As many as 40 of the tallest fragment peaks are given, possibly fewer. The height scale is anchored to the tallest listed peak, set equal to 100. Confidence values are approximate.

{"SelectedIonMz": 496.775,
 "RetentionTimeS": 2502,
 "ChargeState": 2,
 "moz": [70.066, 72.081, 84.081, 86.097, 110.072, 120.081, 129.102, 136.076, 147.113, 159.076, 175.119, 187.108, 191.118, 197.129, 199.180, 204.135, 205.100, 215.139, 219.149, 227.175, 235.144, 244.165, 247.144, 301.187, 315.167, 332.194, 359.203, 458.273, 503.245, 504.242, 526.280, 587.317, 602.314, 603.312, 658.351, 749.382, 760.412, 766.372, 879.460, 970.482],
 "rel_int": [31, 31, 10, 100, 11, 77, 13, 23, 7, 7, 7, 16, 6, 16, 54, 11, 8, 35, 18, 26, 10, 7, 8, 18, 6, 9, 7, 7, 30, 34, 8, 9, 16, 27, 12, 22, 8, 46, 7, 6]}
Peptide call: ILYVGDQGK
Match probability: 50%
Alternatives: LLYVGDQGK (50%)
Leucine and isoleucine cannot be told apart here.
Observed mass: 991.535 Da
Peak annotations (first sequence): 72.081 (imm. V); 84.081 (imm. K-NH3); 86.097 (imm. L/I); 129.102 (y1-H2O+); 136.076 (imm. Y); 147.113 (y1+); 187.108 (y2-NH3+); 199.180 (a2+); 204.135 (y2+); 227.175 (b2+); 315.167 (y3-NH3+); 332.194 (y3+); 504.242 (y5+); 603.312 (y6+); 766.372 (y7+); 879.460 (y8+)

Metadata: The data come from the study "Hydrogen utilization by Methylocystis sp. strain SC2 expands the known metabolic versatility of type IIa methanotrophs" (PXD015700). Species sampled: Methylocystis hydrogenophila. The sample: strain: SC2; material: cells. Digest: trypsin. The measurements were made on Q Exactive.